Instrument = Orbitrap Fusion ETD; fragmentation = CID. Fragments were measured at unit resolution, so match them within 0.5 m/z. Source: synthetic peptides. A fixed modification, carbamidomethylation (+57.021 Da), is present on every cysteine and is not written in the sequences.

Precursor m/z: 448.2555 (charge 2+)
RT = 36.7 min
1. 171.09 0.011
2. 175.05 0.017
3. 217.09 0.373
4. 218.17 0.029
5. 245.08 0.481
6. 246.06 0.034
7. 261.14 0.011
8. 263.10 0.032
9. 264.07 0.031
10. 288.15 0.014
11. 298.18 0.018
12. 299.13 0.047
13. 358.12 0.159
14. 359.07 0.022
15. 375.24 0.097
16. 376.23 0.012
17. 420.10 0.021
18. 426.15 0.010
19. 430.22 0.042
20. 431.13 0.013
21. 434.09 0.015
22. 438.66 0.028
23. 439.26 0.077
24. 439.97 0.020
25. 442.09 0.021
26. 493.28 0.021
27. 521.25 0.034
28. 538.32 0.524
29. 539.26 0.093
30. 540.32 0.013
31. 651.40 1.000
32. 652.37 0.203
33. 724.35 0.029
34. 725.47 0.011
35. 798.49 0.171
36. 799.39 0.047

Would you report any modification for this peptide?
Modifications to report: none.

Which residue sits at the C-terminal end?
Residue: arginine (R).

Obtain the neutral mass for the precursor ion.
894.496 Da, from (m/z − 1.00728) × 2.

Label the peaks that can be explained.
375.24 y3, 538.32 y4, 651.40 y5, 798.49 y6, 245.08 b2, 217.09 a2, 493.28 a4, 358.12 b3 or y3-NH3, 439.26 precursor-H2O(2+), 376.23 y3+i, 539.26 y4+i, 652.37 y5+i, 799.39 y6+i

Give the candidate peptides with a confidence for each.
PFIYSLR
Reliability: fairly confident
Other possibilities: LMIYSLR [doubtful]

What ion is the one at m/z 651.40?
m/z 651.40, ion y5, the last 5 residues (IYSLR), charge 1+.

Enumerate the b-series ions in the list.
b2.